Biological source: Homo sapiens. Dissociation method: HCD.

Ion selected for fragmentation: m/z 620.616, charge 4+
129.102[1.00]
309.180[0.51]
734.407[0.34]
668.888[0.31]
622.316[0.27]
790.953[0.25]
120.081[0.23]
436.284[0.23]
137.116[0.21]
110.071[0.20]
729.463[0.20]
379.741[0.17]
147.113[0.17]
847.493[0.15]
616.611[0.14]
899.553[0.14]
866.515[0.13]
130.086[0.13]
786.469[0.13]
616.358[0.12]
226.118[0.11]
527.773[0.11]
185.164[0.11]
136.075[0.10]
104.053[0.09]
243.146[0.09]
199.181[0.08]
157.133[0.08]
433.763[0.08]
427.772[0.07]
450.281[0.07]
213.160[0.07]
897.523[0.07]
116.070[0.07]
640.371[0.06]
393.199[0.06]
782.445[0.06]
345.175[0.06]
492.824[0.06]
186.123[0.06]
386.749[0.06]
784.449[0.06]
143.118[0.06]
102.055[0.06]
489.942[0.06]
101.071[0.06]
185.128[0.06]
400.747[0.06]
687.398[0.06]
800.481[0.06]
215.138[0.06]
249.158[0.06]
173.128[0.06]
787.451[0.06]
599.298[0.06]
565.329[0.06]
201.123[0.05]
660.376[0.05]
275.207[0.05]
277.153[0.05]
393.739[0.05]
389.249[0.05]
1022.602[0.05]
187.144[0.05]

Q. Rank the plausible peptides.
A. KTDKTLVLLMGKEGVHGGLINKK
Assignment confidence: 0.99

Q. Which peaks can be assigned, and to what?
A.
- 129.102: y1-H2O+
- 734.407: y14++
- 668.888: y13++
- 790.953: y15++
- 110.071: Imm-H
- 729.463: y7+
- 147.113: y1+
- 847.493: y16++
- 616.611: precursor-NH3++++ isotope
- 899.553: b8+
- 866.515: y8+
- 130.086: y1-NH3+
- 786.469: b7+
- 616.358: precursor-NH3++++
- 185.164: int(LV-CO)
- 104.053: Imm-M
- 243.146: int(NK)
- 433.763: y8++
- 450.281: b8++
- 213.160: int(LV)
- 640.371: y12++
- 345.175: b3+
- 186.123: int(GK)
- 784.449: y22+++
- 102.055: Imm-E
- 489.942: y14+++
- 687.398: b6+
- 215.138: int(TL)
- 565.329: y16+++
- 660.376: y13-NH3++
- 275.207: y2+
- 393.739: b7++
- 389.249: y3+
- 1022.602: y10+
- 187.144: int(TL-CO)

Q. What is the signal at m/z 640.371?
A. m/z 640.371 is labelled y12++, which refers to the last 12 residues (KEGVHGGLINKK), charge 2+.

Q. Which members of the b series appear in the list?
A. b3, b6, b7 and b8.

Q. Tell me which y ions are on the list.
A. y1, y2, y3, y7, y8, y10, y12, y13, y14, y15, y16 and y22.

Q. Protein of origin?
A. Profilin-1 (PFN1, P07737), residues 105 to 127.